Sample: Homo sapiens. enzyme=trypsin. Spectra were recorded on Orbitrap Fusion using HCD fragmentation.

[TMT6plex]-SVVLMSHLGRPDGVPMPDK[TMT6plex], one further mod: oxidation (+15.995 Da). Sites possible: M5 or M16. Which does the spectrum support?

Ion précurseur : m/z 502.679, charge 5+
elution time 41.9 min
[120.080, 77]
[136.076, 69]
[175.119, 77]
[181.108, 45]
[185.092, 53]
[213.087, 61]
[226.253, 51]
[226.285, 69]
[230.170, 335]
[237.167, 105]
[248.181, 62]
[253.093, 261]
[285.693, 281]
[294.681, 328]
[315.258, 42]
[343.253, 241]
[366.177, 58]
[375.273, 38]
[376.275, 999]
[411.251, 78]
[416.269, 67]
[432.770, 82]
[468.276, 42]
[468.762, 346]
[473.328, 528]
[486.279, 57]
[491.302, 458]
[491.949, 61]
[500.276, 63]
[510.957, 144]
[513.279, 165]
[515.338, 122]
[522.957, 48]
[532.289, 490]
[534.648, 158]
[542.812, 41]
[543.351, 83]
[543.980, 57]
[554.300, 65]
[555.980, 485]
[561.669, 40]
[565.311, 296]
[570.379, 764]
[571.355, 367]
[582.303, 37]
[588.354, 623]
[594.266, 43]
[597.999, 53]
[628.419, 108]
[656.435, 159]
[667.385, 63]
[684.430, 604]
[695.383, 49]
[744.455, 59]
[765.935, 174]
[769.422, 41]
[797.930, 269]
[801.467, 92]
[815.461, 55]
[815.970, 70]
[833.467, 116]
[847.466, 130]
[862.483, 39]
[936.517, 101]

The modification is located at M5, i.e. [TMT6plex]-SVVLM[Oxidation]SHLGRPDGVPMPDK[TMT6plex]. b13^3+ at 532.289, b14^3+ at 565.311 and b13^2+ at 797.930: consistent with M5, not with M16.

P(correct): 99%
Identified fragments: y1 = 376.275, y2 = 491.302, y3 = 588.354, y3^2+ = 294.681, b2 = 416.269, b3 = 515.338, b4 = 628.419, b6 = 862.483, b7^2+ = 500.276, b12^2+ = 769.422, b12^3+ = 513.279, b13^2+ = 797.930, b13^3+ = 532.289, b14^2+ = 847.466, b14^3+ = 565.311, cleaved tag = 230.170